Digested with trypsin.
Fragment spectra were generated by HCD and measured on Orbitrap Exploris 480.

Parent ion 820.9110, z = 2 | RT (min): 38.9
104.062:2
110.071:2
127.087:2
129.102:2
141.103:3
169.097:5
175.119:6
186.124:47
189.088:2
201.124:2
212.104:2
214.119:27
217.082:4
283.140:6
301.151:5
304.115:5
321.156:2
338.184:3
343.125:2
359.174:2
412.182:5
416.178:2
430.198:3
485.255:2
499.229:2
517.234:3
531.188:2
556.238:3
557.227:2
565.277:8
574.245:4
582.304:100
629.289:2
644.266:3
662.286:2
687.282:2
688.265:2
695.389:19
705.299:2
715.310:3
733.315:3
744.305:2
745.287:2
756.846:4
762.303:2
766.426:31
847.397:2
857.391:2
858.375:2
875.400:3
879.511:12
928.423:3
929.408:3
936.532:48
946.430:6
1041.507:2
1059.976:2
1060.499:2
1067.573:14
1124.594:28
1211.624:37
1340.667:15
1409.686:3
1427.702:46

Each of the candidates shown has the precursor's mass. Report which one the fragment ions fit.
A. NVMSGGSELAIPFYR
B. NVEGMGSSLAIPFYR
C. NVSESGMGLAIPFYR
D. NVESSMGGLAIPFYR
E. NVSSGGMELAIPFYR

Option C: NVSESGMGLAIPFYR.

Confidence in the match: 0.99
Explained peaks: 175.119 is y1, 186.124 is a2, 189.088 is internal-SE-CO, 214.119 is b2, 217.082 is internal-SE, 283.140 is b3-H2O, 301.151 is b3, 304.115 is internal-SES, 321.156 is y2-NH3, 338.184 is y2, 359.174 is internal-GMGL, 412.182 is b4-H2O, 430.198 is b4, 485.255 is y3, 556.238 is b6-H2O, 557.227 is b6-NH3, 565.277 is y4-NH3, 574.245 is b6, 582.304 is y4, 687.282 is b7-H2O, 688.265 is b7-NH3, 695.389 is y5, 744.305 is b8-H2O, 745.287 is b8-NH3, 762.303 is b8, 766.426 is y6, 847.397 is a9, 857.391 is b9-H2O, 858.375 is b9-NH3, 875.400 is b9, 879.511 is y7, 928.423 is b10-H2O, 929.408 is b10-NH3, 936.532 is y8, 946.430 is b10, 1041.507 is b11-H2O, 1067.573 is y9, 1124.594 is y10, 1211.624 is y11, 1340.667 is y12, 1409.686 is y13-H2O, 1427.702 is y13